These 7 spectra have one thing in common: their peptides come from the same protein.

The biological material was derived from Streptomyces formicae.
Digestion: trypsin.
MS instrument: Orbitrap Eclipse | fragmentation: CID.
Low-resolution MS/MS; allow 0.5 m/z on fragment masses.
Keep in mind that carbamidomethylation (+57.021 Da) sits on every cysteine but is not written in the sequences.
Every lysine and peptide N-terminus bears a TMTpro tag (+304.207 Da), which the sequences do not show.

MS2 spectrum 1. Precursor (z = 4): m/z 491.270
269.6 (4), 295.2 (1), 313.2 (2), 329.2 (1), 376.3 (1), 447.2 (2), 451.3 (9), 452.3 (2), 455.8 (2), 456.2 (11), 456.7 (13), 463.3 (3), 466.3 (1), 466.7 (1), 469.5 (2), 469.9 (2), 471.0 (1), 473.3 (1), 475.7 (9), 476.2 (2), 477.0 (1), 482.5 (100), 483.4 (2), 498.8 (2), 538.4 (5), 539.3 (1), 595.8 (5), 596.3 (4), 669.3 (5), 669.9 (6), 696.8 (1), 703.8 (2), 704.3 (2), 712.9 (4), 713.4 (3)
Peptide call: SQHLSFGEFSSK (prob. 99%)
Fragment assignments: 313.2 is y3++, 451.3 is y1, 452.3 is y1 13C, 538.4 is y2, 539.3 is y2 13C, 595.8 is b8++, 669.3 is b9++, 703.8 is b10-H2O++

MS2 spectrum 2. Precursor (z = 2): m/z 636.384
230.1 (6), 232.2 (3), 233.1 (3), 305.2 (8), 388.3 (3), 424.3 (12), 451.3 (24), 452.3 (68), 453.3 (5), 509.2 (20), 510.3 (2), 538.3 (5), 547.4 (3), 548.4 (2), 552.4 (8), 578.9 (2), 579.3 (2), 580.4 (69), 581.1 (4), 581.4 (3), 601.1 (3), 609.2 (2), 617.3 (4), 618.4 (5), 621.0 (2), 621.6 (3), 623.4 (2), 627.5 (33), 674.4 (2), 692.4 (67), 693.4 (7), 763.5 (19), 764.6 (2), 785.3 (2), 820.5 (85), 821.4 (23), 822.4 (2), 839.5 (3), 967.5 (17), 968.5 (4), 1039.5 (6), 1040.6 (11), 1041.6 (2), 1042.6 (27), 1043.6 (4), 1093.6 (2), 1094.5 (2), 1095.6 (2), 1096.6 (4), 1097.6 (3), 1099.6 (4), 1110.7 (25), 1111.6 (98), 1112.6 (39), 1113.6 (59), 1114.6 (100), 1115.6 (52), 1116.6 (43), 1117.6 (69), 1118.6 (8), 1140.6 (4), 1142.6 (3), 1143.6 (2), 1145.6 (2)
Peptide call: FGAGPSK (prob. 99%)
Fragment assignments: 424.3 is a1, 451.3 is y1, 452.3 is b1, 453.3 is b1 13C, 509.2 is b2, 510.3 is b2 13C, 538.3 is y2, 552.4 is a3, 580.4 is b3, 617.3 is y3-H2O, 618.4 is y3-NH3, 627.5 is p-H2O++, 674.4 is y4-H2O, 692.4 is y4, 693.4 is y4 13C, 763.5 is y5, 764.6 is y5 13C, 820.5 is y6

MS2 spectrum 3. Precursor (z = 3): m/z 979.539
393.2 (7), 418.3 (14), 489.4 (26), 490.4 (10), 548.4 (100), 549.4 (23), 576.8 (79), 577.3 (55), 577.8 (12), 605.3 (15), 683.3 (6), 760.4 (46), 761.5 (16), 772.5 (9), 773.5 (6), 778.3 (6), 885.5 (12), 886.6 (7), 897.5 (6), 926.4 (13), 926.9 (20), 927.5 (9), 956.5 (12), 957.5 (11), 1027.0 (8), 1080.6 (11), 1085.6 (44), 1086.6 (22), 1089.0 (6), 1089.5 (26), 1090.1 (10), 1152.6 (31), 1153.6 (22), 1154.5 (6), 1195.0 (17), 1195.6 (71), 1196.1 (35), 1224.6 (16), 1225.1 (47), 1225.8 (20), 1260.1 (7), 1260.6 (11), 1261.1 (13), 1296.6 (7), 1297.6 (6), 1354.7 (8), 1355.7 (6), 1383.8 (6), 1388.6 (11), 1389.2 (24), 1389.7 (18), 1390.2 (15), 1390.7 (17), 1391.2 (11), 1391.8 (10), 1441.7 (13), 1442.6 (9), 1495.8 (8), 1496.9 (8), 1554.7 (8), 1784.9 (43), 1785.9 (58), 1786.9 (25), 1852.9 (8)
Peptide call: LAPWLAEPTVISSDPGTHPDPK (prob. 99%)
Fragment assignments: 418.3 is b1, 489.4 is b2, 490.4 is b2 13C, 548.4 is y2, 549.4 is y2 13C, 576.8 is y8++, 760.4 is y4, 761.5 is y4 13C, 772.5 is b4, 773.5 is b4 13C, 885.5 is b5, 886.6 is b5 13C, 897.5 is y5, 926.9 is y15++, 956.5 is b6, 1027.0 is y17++, 1085.6 is b7, 1086.6 is b7 13C, 1089.5 is b18++, 1152.6 is y8, 1153.6 is y8 13C, 1195.6 is b20++, 1224.6 is y20++, 1260.6 is y21++, 1354.7 is y10, 1355.7 is y10 13C, 1441.7 is y11, 1442.6 is y11 13C, 1495.8 is b11, 1496.9 is b11 13C, 1554.7 is y12, 1784.9 is b14, 1785.9 is b14 13C

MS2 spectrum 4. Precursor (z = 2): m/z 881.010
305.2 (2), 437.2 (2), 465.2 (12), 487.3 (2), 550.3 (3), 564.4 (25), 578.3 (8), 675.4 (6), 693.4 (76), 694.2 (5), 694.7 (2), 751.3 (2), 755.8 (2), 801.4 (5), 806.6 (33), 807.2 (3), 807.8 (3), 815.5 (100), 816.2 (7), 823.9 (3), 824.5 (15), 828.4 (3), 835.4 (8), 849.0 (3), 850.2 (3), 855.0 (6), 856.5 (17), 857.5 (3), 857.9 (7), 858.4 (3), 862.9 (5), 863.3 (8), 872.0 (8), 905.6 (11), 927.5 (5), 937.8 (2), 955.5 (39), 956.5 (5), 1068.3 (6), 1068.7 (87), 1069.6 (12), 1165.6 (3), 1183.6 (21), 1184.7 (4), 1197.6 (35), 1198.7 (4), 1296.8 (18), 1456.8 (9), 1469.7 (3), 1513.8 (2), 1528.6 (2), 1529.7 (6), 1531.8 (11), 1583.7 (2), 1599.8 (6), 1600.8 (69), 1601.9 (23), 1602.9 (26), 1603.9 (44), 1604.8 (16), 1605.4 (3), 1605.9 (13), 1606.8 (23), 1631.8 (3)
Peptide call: CIDYVIEKL (prob. 99%)
Fragment assignments: 437.2 is a1, 465.2 is b1, 550.3 is a2, 564.4 is y2, 578.3 is b2, 693.4 is y3 or b3, 806.6 is y4, 815.5 is b8++, 828.4 is a4, 856.5 is b4, 857.5 is b4 13C, 872.0 is p-H2O++, 905.6 is y5, 927.5 is a5, 955.5 is b5, 956.5 is b5 13C, 1068.7 is y6, 1069.6 is y6 13C, 1165.6 is y7-H2O, 1183.6 is y7, 1184.7 is y7 13C, 1197.6 is b7, 1198.7 is b7 13C, 1296.8 is y8

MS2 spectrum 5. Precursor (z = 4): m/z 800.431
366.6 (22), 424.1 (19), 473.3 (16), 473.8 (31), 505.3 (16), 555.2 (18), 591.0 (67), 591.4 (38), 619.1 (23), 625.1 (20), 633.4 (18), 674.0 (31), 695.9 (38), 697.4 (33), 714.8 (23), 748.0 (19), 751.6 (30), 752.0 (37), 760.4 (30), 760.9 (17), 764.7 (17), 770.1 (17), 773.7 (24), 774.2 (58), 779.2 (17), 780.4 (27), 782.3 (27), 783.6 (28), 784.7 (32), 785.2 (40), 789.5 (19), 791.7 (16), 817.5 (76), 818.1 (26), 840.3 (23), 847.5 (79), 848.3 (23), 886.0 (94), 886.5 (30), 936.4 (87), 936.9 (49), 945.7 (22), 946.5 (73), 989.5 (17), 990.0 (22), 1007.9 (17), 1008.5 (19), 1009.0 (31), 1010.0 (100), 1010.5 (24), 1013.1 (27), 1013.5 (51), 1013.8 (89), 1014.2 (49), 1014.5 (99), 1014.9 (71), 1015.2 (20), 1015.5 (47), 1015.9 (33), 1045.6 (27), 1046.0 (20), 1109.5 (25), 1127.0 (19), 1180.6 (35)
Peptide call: AEAGVDVYAFTHNETSTGVAAPVKR (prob. 99%)
Fragment assignments: 473.3 is y6++, 505.3 is b2, 591.0 is y14+++ or b9++, 633.4 is b4, 674.0 is y16+++, 760.4 is y12++, 783.6 is b12++, 784.7 is y19+++, 817.5 is y13++, 840.3 is b13++, 847.5 is b6, 848.3 is b6 13C, 886.0 is y14++, 936.4 is y15++, 945.7 is y6, 946.5 is b7, 990.0 is b16-H2O++, 1009.0 is b24+++, 1010.0 is y16++, 1045.6 is y17++, 1109.5 is b8, 1127.0 is y18++, 1180.6 is b9

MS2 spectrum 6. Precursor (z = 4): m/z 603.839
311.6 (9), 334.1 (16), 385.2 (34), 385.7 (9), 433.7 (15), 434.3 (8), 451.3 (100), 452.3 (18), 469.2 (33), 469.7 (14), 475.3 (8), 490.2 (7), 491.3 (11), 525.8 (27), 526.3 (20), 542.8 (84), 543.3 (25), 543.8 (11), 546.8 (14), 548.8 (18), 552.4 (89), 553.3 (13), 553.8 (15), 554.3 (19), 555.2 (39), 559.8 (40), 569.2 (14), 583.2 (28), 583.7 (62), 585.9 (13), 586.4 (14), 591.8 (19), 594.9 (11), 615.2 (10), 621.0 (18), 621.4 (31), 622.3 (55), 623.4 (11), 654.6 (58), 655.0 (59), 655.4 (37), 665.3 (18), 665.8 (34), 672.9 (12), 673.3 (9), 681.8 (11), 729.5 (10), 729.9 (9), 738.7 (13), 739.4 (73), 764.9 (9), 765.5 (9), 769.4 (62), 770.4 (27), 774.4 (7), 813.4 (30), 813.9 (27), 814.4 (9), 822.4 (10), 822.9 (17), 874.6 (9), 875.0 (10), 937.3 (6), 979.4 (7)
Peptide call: VAM[Oxidation]FPAIDPADVEALTK (prob. 99%)
Fragment assignments: 434.3 is y1-NH3, 451.3 is y1, 452.3 is y1 13C, 475.3 is b2, 552.4 is y2, 553.3 is y2 13C, 583.7 is b8++, 622.3 is b3, 623.4 is b3 13C, 665.3 is y3, 681.8 is y10++, 738.7 is y11++, 769.4 is b4, 770.4 is b4 13C, 822.9 is y13++, 874.6 is b14++, 937.3 is b6

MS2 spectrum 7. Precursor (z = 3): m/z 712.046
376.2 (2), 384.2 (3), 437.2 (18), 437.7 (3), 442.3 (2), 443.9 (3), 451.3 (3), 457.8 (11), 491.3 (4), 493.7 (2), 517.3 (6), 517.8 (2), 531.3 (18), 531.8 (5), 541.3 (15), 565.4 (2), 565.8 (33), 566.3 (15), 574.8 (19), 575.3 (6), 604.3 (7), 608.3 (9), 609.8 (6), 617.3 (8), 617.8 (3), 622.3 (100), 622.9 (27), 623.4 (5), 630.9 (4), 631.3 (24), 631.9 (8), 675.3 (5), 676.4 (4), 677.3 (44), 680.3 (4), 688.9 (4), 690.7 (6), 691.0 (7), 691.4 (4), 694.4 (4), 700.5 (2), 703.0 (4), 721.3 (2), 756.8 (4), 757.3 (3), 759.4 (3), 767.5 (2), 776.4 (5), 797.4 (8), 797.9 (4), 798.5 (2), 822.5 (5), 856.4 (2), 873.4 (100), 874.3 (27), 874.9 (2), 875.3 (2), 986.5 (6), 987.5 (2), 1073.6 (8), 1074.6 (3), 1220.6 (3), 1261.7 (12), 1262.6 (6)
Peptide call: HVPEFFSLPTAIDNSR (prob. 99%)
Fragment assignments: 376.2 is y3, 384.2 is b4++, 437.2 is y8++, 442.3 is b1, 457.8 is b5++, 491.3 is y4, 493.7 is y9++, 531.3 is b6++, 541.3 is b2, 565.8 is b7-H2O++, 574.8 is b7++, 604.3 is y5, 622.3 is b8-H2O++, 631.3 is b8++, 675.3 is y6, 759.4 is y7-NH3, 767.5 is b4, 776.4 is y7, 797.4 is y14++, 822.5 is b12++, 856.4 is y8-NH3, 873.4 is y8, 874.3 is y8 13C, 986.5 is y9, 987.5 is y9 13C, 1073.6 is y10, 1074.6 is y10 13C, 1220.6 is y11, 1261.7 is b8, 1262.6 is b8 13C

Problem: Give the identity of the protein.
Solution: Phosphoserine aminotransferase (serC, A0A291QAX7).

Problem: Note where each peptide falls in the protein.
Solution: FGAGPSK (17-23), SQHLSFGEFSSK (95-106), LAPWLAEPTVISSDPGTHPDPK (113-134), AEAGVDVYAFTHNETSTGVAAPVKR (135-159), HVPEFFSLPTAIDNSR (226-241), VAMFPAIDPADVEALTK (347-363), CIDYVIEKL (364-372).

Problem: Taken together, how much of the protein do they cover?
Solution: The protein has 372 residues and they cover 108 of them (29%).